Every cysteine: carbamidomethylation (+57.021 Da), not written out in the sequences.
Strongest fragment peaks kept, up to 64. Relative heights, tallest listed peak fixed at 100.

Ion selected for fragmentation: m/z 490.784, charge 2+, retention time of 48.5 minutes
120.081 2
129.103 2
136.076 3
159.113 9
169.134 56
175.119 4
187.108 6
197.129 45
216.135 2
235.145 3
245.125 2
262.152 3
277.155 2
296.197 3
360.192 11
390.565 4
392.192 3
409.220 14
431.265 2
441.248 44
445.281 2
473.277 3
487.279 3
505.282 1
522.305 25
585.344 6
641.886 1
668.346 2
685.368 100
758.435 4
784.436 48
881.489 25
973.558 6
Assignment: VPVYLFSR (confidence 0.99)
PTMs: none
Chemical formula: C48H73N11O11
Calculated mass: 979.5491 Da
Intensity explained: 89%
Bond coverage: 7 of 7
Taxon: Homo sapiens
Neutral mass: 979.553 Da
Order not shown by the fragments: none
Explained peaks:
- 120.081: imm. F
- 136.076: imm. Y
- 169.134: a2
- 175.119: y1
- 197.129: b2
- 245.125: y2-NH3
- 262.152: y2
- 277.155: YL internal
- 296.197: b3
- 360.192: PVY internal
- 392.192: y3-NH3
- 409.220: y3
- 441.248: y7^2+
- 473.277: PVYL internal
- 505.282: y4-NH3
- 522.305: y4
- 668.346: y5-NH3
- 685.368: y5
- 784.436: y6
- 881.489: y7

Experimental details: The origin of the sample is Homo sapiens. How were the ions fragmented? By HCD.